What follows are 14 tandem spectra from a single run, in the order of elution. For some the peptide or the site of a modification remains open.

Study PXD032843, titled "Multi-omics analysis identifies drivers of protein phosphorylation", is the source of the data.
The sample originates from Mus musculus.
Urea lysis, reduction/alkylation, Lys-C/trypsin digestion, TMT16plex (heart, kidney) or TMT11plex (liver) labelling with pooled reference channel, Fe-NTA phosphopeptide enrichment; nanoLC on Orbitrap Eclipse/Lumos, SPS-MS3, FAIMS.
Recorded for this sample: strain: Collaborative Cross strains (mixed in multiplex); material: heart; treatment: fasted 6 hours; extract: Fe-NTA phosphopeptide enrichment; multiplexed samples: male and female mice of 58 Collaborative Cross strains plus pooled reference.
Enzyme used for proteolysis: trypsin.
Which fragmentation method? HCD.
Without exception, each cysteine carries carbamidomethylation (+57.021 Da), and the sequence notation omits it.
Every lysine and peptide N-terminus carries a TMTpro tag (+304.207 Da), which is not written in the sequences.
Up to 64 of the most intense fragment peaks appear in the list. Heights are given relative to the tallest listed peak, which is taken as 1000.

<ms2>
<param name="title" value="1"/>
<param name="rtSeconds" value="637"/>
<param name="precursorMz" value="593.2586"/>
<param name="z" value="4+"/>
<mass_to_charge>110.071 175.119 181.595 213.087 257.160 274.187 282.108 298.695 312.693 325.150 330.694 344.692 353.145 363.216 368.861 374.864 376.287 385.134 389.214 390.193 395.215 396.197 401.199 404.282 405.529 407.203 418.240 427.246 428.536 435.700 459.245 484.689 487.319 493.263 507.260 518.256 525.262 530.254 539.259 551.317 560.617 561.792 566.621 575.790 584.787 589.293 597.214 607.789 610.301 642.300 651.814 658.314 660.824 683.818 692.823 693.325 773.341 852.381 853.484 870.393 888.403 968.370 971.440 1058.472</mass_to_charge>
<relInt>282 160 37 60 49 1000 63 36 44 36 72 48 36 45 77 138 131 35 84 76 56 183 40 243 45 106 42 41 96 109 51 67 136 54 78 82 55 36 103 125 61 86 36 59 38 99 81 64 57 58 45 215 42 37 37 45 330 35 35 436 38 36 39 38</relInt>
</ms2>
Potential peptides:
  VM(ox)HTQCHSTPDS(ph)AEDVR [firm, 99%]
Mods: oxidation on M2 and phosphorylation on S12 | Intensity explained: 68% | Source protein: Alpha-2-HS-glycoprotein (Ahsg, P29699) | Stretches of unproven order: S8-T9, P10-S12
Assignments: 274.187 y2, 870.393 y8-H3PO4, 773.341 y7-H3PO4, 110.071 H immonium, 404.282 b1, 658.314 y6-H3PO4, 175.119 y1, 487.319 b2-CH4SO, 376.287 a1, 551.317 b2, 435.700 y8-H3PO4++, 539.259 b6++, 589.293 y5, 389.214 y3, 518.256 y4, 484.689 y8++, 607.789 b7++, 213.087 internal-PD, 642.300 b8-H2O++, 395.215 b4++, 459.245 b5++, 257.160 y2-NH3, 344.692 b3++, 405.529 b7+++, 693.325 b9-H2O++ iso1, 971.440 y9-H3PO4, 1058.472 y10-H3PO4, 692.823 b9-H2O++, 530.254 b6-H2O++, 968.370 y8, 853.484 b5-CH4SO

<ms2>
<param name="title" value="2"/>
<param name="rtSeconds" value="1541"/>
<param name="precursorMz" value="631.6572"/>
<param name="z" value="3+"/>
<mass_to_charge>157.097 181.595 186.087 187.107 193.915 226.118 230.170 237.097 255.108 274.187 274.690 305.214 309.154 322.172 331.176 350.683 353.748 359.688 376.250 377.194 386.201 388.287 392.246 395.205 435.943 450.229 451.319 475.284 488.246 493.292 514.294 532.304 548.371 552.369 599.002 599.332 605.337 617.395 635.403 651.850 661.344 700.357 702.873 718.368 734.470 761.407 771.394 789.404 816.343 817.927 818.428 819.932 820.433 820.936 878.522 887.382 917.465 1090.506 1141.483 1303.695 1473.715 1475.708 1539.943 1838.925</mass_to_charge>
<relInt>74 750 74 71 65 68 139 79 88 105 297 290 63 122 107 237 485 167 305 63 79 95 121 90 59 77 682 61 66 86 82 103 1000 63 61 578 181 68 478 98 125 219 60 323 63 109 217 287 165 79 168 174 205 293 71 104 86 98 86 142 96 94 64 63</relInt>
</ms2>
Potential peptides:
  ASS(ph)EGAQGSVSPK [tentative, 60%]
  AS(ph)SEGAQGSVSPK [tentative, 40%]
Source protein: LIM domain-binding protein 3 (Ldb3, Q9JKS4)
Assignments for the first candidate: 548.371 y2, 451.319 y1, 635.403 y3, 718.368 b5-H3PO4, 376.250 b1, 274.690 y2++, 305.214 intact tag, 789.404 b6-H3PO4, 816.343 b5, 661.344 b4-H3PO4, 887.382 b6, 532.304 b3-H3PO4, 917.465 b7-H3PO4, 1141.483 b9-H2O, 878.522 y6, 617.395 y3-H2O, 734.470 y4, 599.002 parent-H3PO4+++

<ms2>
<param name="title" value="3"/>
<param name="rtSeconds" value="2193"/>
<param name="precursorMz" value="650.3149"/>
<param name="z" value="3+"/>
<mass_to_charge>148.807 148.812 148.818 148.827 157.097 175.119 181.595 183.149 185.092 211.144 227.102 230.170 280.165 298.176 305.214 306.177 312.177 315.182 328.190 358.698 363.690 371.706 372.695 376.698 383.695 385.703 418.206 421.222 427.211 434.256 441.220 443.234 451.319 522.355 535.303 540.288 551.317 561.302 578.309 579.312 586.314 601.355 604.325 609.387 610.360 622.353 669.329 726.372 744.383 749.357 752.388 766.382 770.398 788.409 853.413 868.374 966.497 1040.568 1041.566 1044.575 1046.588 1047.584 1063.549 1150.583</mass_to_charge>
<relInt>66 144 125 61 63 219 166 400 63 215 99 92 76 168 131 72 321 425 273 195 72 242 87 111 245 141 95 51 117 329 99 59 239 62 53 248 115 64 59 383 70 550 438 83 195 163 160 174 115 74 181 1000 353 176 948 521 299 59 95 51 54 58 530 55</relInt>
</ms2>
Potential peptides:
  ETS(ph)PSPLSPEVEHR [good, 95%]
Mods: phosphorylation on S3 | Intensity explained: 60% | Source protein: Cardiomyopathy-associated protein 5 (Cmya5, Q70KF4) | Stretches of unproven order: S3-P4
Assignments: 766.382 y6, 853.413 y7, 1063.549 y9, 868.374 b5-H2O, 604.325 b3-H3PO4, 183.149 internal-PL-CO, 579.312 internal-PSPLSP, 434.256 b1, 312.177 y2, 966.497 y8, 540.288 y4, 383.695 y6++, 175.119 y1, 211.144 internal-PL, 788.409 b5-H3PO4, 298.176 internal-SPL, 669.329 y5, 305.214 intact tag, 427.211 y7++, 227.102 internal-PE, 441.220 y3, 418.206 y7-H2O++, 280.165 internal-SPL-H2O, 749.357 y6-NH3, 185.092 internal-PS, 157.097 internal-PS-CO, 1150.583 y10, 535.303 b2

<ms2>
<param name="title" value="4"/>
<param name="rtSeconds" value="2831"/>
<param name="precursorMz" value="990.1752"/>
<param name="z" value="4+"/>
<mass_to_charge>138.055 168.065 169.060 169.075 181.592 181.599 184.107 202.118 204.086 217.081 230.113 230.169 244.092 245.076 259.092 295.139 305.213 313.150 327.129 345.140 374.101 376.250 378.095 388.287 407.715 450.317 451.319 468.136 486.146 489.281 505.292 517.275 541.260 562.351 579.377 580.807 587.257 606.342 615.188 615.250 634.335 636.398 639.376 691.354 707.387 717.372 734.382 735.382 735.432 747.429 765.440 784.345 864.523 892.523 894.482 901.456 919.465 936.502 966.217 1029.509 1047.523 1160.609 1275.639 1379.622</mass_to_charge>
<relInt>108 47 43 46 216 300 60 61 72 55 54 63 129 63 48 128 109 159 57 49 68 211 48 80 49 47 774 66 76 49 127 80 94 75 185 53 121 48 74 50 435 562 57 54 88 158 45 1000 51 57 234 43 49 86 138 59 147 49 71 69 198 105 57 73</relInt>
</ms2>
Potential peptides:
  AEETPSQLDQDTQVQDM(ox)DEGS(ph)DDEEEGQK [good, 85%]
  AEETPSQLDQDT(ph)QVQDM(ox)DEGSDDEEEGQK [speculative, 15%]
Mods: oxidation on M17 and phosphorylation on S21 | Intensity explained: 72% | Source protein: Splicing factor 3A subunit 1 (Sf3a1, Q8K4Z5) | Stretches of unproven order: P5-S6, Q10-E24
Assignments for the first candidate: 735.382 b4, 451.319 y1, 636.398 y3, 634.335 b3, 765.440 y4, 376.250 b1, 1047.523 b7, 579.377 y2, 313.150 internal-PSQ, 717.372 b4-H2O, 919.465 b6, 894.482 y5, 244.092 internal-DQ, 295.139 internal-PSQ-H2O, 505.292 b2, 305.213 intact tag, 1160.609 b8, 541.260 internal-PSQLD, 707.387 a4, 562.351 y2-NH3, 1379.622 y10-H3PO4, 1029.509 b7-H2O, 245.076 internal-DE, 202.118 internal-TQ-CO, 901.456 b6-H2O, 747.429 y4-H2O, 1275.639 b9, 327.129 internal-QDT-H2O, 217.081 internal-DT, 230.113 internal-TQ, 345.140 internal-QDT, 378.095 internal-DM(ox)D, 606.342 a3, 259.092 internal-EE

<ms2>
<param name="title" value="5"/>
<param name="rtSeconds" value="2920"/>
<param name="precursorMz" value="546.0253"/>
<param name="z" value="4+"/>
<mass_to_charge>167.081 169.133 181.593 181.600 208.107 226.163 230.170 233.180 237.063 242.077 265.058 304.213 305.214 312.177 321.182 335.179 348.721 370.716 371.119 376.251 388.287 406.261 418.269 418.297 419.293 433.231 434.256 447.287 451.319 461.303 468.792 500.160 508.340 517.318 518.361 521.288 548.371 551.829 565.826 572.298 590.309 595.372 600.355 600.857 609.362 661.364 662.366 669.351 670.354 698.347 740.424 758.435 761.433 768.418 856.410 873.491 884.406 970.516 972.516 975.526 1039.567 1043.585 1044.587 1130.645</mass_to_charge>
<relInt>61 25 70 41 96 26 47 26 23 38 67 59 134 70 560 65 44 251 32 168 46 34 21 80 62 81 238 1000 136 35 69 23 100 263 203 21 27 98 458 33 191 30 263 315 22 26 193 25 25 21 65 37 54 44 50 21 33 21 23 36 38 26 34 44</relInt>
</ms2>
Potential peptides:
  ESS(ph)PVPS(ph)PTLDRK [firm, 98%]
Mods: phosphorylation on S3 and phosphorylation on S7 | Intensity explained: 31% | Source protein: Spectrin beta chain, non-erythrocytic 1 (Sptbn1, Q62261) | Stretches of unproven order: S3-V5, P6-S7, L10-D11
Assignments: 600.857 y8-H3PO4++ iso1, 517.318 y6++, 600.355 y8-H3PO4++, 434.256 b1, 590.309 b3-H3PO4, 451.319 y1, 305.214 intact tag, 551.829 y7-H3PO4++, 433.231 y8+++, 468.792 y5++, 304.213 y2++, 856.410 a5, 406.261 a1, 884.406 b5, 226.163 y1++, 418.269 y4++, 521.288 b2

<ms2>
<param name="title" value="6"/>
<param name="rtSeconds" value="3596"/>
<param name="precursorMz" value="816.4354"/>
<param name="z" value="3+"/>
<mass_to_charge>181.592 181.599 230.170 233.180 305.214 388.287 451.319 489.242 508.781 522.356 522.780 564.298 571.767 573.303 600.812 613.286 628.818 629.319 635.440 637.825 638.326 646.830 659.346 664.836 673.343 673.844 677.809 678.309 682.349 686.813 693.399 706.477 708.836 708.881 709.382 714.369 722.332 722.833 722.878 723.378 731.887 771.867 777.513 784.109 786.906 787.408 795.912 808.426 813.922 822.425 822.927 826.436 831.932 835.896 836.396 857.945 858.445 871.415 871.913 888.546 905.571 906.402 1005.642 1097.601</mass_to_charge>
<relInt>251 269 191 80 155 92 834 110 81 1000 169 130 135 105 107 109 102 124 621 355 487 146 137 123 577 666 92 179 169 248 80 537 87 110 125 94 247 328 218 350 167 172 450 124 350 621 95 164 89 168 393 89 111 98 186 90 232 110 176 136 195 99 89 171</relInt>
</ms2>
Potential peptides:
  YRS(ph)DVHTEAVQAALAK [firm, 99%]
Mods: phosphorylation on S3 | Intensity explained: 71% | Source protein: Disco interacting protein 2 homolog C (Dip2c, E9PWR4) | Stretches of unproven order: Y1-D4, V5-H6, T7-E8
Assignments: 522.356 y2, 451.319 y1, 673.844 b9-H3PO4++ iso1, 635.440 y3, 787.408 b11-H3PO4++ iso1, 673.343 b9-H3PO4++, 706.477 y4, 638.326 b8-H3PO4++ iso1, 777.513 y5, 637.825 b8-H3PO4++, 786.906 b11-H3PO4++, 723.378 b10-H3PO4++ iso1, 722.833 b9++ iso1, 686.813 b8++, 722.332 b9++, 722.878 b10-H3PO4++, 905.571 y6, 836.396 b11++ iso1, 871.913 b12++ iso1, 771.867 b10++, 522.780 b6-H3PO4++, 822.425 b12-H3PO4++, 808.426 b4-H3PO4, 305.214 intact tag, 888.546 y6-NH3, 571.767 b6++, 871.415 b12++, 613.286 b7-H2O++, 573.303 b7-H3PO4++, 906.402 b4, 835.896 b11++, 677.809 b8-H2O++, 857.945 b13-H3PO4++, 693.399 b3-H3PO4

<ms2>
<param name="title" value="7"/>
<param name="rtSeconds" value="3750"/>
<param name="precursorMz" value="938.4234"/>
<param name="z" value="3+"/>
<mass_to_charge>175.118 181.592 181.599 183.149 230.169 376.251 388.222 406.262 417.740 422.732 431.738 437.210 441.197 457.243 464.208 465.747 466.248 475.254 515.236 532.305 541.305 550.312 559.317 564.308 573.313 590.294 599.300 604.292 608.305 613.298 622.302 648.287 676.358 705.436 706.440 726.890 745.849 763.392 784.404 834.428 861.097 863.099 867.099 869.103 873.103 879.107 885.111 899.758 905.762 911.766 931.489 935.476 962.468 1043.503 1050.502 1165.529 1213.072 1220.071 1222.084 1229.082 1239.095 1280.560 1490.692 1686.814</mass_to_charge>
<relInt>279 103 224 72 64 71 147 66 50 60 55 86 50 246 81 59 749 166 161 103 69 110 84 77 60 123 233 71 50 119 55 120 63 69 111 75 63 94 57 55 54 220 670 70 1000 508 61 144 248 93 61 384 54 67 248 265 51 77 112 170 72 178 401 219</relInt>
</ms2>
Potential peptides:
  ASSS(ph)RSS(ph)PVPIDDDTASIVSSDR [tentative, 55%]
  ASS(ph)SRSS(ph)PVPIDDDTASIVSSDR [speculative, 30%]
  AS(ph)SSRSS(ph)PVPIDDDTASIVSSDR [speculative, 10%]
Source protein: Leucine-rich repeat flightless-interacting protein 2 (Lrrfip2, A0A668KLE1)
Assignments for the first candidate: 1490.692 y14, 935.476 y9, 175.118 y1, 1165.529 y11, 905.762 parent-H3PO4+++, 1050.502 y10, 1686.814 y16, 1280.560 y12, 515.236 b7-H3PO4++, 388.222 b5-H3PO4++, 613.298 b9-H3PO4++, 550.312 b3, 532.305 b3-H2O, 763.392 y7, 437.210 b5++, 464.208 y4, 376.251 b1, 745.849 y14++, 676.358 y6, 431.738 b6-H3PO4++, 834.428 y8, 441.197 internal-PIDD

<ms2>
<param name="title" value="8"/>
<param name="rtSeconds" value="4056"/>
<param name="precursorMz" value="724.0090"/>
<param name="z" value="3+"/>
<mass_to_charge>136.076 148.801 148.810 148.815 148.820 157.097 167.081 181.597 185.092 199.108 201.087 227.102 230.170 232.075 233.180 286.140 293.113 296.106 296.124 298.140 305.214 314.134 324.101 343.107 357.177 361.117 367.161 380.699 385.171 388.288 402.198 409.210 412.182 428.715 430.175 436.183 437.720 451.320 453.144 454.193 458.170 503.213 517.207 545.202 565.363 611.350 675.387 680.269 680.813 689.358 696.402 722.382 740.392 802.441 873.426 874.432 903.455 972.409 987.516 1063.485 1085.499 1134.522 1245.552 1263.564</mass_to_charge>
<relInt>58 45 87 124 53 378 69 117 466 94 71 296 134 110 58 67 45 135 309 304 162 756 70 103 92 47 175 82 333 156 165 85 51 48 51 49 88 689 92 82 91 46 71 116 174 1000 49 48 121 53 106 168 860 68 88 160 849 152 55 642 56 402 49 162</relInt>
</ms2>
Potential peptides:
  ASS(ph)GGGGGGLMEEMNK [tentative, 50%]
  AS(ph)SGGGGGGLMEEMNK [speculative, 35%]
Source protein: Ena/VASP-like protein (Evl, P70429)
Assignments for the first candidate: 451.320 y1, 565.363 y2, 305.214 intact tag, 874.432 b9-H3PO4, 972.409 b9, 696.402 y3, 1085.499 b10, 987.516 b10-H3PO4

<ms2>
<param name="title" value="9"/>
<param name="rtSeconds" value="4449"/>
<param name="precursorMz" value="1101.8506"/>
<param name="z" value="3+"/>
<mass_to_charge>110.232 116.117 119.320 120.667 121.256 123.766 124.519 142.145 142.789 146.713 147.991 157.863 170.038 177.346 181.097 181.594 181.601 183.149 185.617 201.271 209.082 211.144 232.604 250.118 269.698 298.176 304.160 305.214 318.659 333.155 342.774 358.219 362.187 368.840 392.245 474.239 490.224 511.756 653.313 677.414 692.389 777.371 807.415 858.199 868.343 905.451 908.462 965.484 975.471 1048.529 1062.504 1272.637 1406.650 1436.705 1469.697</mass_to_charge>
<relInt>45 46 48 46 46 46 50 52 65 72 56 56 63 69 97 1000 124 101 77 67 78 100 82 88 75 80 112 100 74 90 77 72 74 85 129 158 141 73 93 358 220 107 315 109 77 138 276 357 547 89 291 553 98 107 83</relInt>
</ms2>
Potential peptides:
  SNSVDTGPS(ph)SSLSTPTEPLSPTSSLGEER [speculative, 30%]
  SNSVDTGPSS(ph)SLSTPTEPLSPTSSLGEER [speculative, 20%]
  SNSVDTGPSSS(ph)LSTPTEPLSPTSSLGEER [speculative, 20%]
  SNSVDTGPSSSLST(ph)PTEPLSPTSSLGEER [speculative, 10%]
Assignments for the first candidate: 1272.637 y12, 975.471 y9, 965.484 b7, 807.415 b5, 1062.504 y10, 908.462 b6, 692.389 b4, 490.224 y4, 392.245 b1, 304.160 y2, 777.371 y7, 305.214 intact tag, 298.176 internal-PLS

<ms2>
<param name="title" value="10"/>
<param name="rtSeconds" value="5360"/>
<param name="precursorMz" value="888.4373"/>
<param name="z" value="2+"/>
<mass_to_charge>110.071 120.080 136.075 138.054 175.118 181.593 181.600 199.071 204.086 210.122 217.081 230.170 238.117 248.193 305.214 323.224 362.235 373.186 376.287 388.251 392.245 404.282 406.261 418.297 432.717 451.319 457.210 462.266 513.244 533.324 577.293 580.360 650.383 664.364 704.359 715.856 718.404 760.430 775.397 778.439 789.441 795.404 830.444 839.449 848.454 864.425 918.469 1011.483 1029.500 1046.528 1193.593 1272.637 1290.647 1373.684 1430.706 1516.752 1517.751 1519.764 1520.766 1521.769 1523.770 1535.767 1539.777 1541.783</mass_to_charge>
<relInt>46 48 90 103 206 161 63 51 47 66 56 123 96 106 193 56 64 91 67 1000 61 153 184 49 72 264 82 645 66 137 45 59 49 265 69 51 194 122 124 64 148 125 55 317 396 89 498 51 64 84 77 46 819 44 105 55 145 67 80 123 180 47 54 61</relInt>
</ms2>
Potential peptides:
  T(ph)PFQPMLDSSIR [firm, 99%]
Mods: phosphorylation on T1 | Intensity explained: 36% | Source protein: Tensin-1 (Tns1, E9Q0S6) | Stretches of unproven order: P5-L7, S9-I11
Assignments: 1290.647 y11, 462.266 y4, 918.469 y8, 839.449 parent-H3PO4++, 175.118 y1, 305.214 intact tag, 760.430 b4-H3PO4, 373.186 internal-PFQ, 1046.528 y9, 457.210 internal-PMLD, 1193.593 y10, 1029.500 y9-NH3, 120.080 F immonium, 1272.637 y11-H2O, 577.293 y5

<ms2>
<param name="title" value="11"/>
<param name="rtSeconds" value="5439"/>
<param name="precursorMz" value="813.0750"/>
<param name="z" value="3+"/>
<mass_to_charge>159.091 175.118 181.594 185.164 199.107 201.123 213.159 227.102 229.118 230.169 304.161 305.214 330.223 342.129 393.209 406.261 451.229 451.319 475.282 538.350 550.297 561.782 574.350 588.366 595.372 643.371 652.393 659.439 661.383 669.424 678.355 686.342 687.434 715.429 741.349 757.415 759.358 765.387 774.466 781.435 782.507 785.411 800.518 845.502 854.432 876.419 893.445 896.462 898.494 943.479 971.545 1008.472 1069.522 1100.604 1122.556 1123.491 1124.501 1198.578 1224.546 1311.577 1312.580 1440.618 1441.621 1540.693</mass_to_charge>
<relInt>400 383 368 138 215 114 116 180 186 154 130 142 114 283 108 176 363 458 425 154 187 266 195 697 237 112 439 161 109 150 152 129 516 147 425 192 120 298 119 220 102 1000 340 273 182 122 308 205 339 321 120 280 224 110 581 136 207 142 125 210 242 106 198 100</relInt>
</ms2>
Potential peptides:
  TS(ph)VSLAWSVPEDEGGSK [firm, 98%]
Mods: phosphorylation on S2 | Intensity explained: 40% | Source protein: Titin (Ttn, A2ASS6) | Stretches of unproven order: S2-S4, L5-A6, W7-V9, P10-E11
Assignments: 1122.556 y8, 451.319 y1, 652.393 y4, 741.349 b4-H2O, 475.282 b2-H3PO4, 159.091 W immonium, 943.479 b6, 342.129 internal-PED, 1008.472 y7-NH3, 845.502 b6-H3PO4, 561.782 y8++, 595.372 y3, 781.435 y5, 896.462 y6, 574.350 b3-H3PO4, 854.432 b5-H2O, 406.261 b1, 538.350 y2, 305.214 intact tag, 1198.578 b8-H2O, 759.358 b4, 774.466 b5-H3PO4, 661.383 b4-H3PO4

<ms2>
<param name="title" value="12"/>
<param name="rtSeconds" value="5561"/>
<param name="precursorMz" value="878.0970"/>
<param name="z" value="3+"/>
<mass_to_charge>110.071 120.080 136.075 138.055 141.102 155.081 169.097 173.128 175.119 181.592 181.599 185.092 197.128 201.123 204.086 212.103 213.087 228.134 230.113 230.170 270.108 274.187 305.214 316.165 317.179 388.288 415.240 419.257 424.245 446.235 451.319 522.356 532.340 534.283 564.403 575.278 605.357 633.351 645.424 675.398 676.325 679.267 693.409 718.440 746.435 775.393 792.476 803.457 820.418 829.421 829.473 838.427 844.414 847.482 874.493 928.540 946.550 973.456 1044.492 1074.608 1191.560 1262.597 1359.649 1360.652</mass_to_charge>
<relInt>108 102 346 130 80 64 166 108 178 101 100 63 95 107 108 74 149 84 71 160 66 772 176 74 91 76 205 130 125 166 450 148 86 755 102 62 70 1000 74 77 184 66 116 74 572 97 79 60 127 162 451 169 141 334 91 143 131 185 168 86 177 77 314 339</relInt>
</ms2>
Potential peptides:
  NDVITVQTPAFAES(ph)VTEGDVR [firm, 99%]
Mods: phosphorylation on S14 | Intensity explained: 67% | Source protein: Dihydrolipoyllysine-residue succinyltransferase component of 2-oxoglutarate dehydrogenase complex, mitochondrial (Dlst, Q9D2G2) | Stretches of unproven order: T8-S14, G18-D19
Assignments: 633.351 b3, 274.187 y2, 534.283 b2, 746.435 b4, 829.473 b5-H2O, 1360.652 y13-H3PO4 iso1, 847.482 b5, 1359.649 y13-H3PO4, 973.456 y9-H3PO4, 676.325 y6, 175.119 y1, 1191.560 y11-H3PO4, 305.214 intact tag, 1044.492 y10-H3PO4, 169.097 internal-PA, 446.235 y4, 928.540 b6-H2O, 844.414 y8-H3PO4, 946.550 b6, 419.257 b1, 173.128 internal-TV-CO, 201.123 internal-TV, 120.080 F immonium, 775.393 y7, 1074.608 b7, 228.134 internal-VQ, 141.102 internal-PA-CO, 1262.597 y12-H3PO4, 212.103 internal-QT-H2O, 718.440 a4, 316.165 internal-PAF, 230.113 internal-QT, 605.357 a3, 575.278 y5

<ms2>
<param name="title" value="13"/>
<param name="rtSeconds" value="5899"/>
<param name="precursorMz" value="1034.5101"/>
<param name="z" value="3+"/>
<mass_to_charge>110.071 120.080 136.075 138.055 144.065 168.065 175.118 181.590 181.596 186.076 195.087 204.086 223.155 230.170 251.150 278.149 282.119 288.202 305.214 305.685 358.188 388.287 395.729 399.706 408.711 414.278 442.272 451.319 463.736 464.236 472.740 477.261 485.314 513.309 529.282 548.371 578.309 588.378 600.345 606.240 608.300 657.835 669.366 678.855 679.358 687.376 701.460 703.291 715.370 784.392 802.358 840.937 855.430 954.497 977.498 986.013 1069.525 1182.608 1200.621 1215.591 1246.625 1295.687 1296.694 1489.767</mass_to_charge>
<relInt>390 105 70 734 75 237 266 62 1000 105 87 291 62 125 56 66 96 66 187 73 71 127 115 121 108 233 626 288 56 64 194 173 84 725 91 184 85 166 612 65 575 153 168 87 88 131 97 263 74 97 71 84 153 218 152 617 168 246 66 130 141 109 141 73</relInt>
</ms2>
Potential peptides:
  HAPPTYEDVISGHILDVADS(ph)PTNLR [firm, 99%]
Mods: phosphorylation on S20 | Intensity explained: 52% | Source protein: Xin actin-binding repeat-containing protein 2 (Xirp2, Q4U4S6) | Stretches of unproven order: P4-D8, I10-S20, P21-N23
Assignments: 513.309 b2, 442.272 b1, 600.345 y5, 608.300 b8++, 110.071 H immonium, 175.118 y1, 703.291 internal-PPTYED, 1182.608 y11-H3PO4, 414.278 a1, 954.497 y9-H3PO4, 305.214 intact tag, 477.261 b6-H2O++, 669.366 y6-H3PO4, 1069.525 y10-H3PO4, 855.430 y8-H3PO4, 657.835 b9++, 1296.694 y12-H3PO4 iso1, 1215.591 b8, 395.729 b5-H2O++, 1295.687 y12-H3PO4, 784.392 y7-H3PO4, 282.119 internal-SGH, 195.087 internal-GH, 485.314 a2, 1489.767 y14-H3PO4, 305.685 b3++, 136.075 Y immonium, 288.202 y2, 606.240 internal-PTYED, 223.155 internal-HI-CO, 251.150 internal-HI

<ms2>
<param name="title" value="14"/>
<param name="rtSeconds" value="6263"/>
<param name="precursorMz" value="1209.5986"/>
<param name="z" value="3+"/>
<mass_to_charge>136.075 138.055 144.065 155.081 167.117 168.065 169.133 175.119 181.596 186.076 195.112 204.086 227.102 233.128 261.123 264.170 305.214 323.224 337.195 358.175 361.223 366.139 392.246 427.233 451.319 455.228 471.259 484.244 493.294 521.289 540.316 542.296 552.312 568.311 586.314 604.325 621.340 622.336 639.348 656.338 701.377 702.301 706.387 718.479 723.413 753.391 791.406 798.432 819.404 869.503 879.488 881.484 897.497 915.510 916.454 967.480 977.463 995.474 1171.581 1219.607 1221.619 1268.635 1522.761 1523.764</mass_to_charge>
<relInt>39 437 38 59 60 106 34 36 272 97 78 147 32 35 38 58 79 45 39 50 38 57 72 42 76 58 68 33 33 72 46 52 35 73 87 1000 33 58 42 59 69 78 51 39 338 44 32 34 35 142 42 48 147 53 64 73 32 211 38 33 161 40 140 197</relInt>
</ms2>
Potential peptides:
  SET(ph)PPVPPPPPYLANYPGFPENGTPGPPISR [good, 90%]
Mods: phosphorylation on T3 | Intensity explained: 62% | Source protein: Protein PRRC2A (Prrc2a, Q7TSC1) | Stretches of unproven order: P4-V6, P9-Y16, P17-F19, P20-N22, G23-T24, P25-S30
Assignments: 604.325 b3-H3PO4, 723.413 y7, 995.474 b6, 1523.764 y15 iso1, 1221.619 y12, 897.497 b6-H3PO4, 1522.761 y15, 305.214 intact tag, 195.112 internal-PP, 702.301 b3, 568.311 internal-PPPYL, 967.480 a6, 521.289 b2, 392.246 b1, 701.377 b4-H3PO4, 471.259 internal-PPYL, 167.117 internal-PP-CO, 155.081 internal-PG, 656.338 internal-PPYLAN, 455.228 internal-PPPY, 542.296 internal-PPYLA, 706.387 y7-NH3, 358.175 internal-PPY, 881.484 y9, 639.348 internal-PPPYLA, 136.075 Y immonium, 261.123 internal-PY, 175.119 y1, 552.312 y5-NH3, 233.128 internal-PY-CO, 798.432 b5-H3PO4, 1219.607 y23++, 493.294 a2, 227.102 internal-PE, 977.463 b6-H2O